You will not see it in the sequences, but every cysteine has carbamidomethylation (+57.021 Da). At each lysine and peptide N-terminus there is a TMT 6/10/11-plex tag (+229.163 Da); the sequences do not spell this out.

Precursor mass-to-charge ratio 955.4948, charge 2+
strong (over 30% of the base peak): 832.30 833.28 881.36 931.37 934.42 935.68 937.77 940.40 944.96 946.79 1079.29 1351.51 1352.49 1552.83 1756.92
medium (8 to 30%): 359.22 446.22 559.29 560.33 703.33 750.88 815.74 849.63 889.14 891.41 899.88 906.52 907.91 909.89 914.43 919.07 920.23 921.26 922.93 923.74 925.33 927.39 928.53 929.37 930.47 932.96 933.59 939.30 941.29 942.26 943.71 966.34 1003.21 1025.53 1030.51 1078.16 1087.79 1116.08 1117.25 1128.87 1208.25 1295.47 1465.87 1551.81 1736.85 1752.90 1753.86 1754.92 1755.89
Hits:
* ESIGSELGNSFASNIR | 90%
Elemental formula: C78[13C]4H133N22[15N]O29
Monoisotopic mass: 1908.9744 Da
Precursor mass error: +0.3 ppm
Intensity explained: 19%
Backbone bonds with an ion: 5 of 15
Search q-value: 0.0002
Precursor neutral mass: 1908.975 Da
Fragment assignments:
ion	m/z
y13	1351.51
y15 +SI	1551.81
b1 +E	359.22
b2 +S	446.22
b3 +I	559.29
b5 +GS	703.33
b6 +E	832.30
y8-NH3	891.41
b7-H2O	927.39
p-H2O++	946.79
b6 13C	833.28

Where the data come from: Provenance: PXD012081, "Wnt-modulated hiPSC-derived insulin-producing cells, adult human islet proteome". This sample is of Homo sapiens origin. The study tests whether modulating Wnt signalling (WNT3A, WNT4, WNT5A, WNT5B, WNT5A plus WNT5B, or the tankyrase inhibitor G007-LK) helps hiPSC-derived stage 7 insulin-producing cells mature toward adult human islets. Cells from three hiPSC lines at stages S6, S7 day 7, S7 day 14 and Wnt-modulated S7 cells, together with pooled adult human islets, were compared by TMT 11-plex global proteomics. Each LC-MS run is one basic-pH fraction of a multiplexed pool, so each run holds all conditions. The sample: run type: fraction series; material: hiPSC-derived pancreatic endocrine cells and adult pancreatic islets (mixed in TMT pool); extract: basic pH reversed-phase peptide fraction. Digest: trypsin. Instrument: Orbitrap Fusion (fragmentation by CID). Low-resolution MS/MS; allow 0.5 m/z on fragment masses.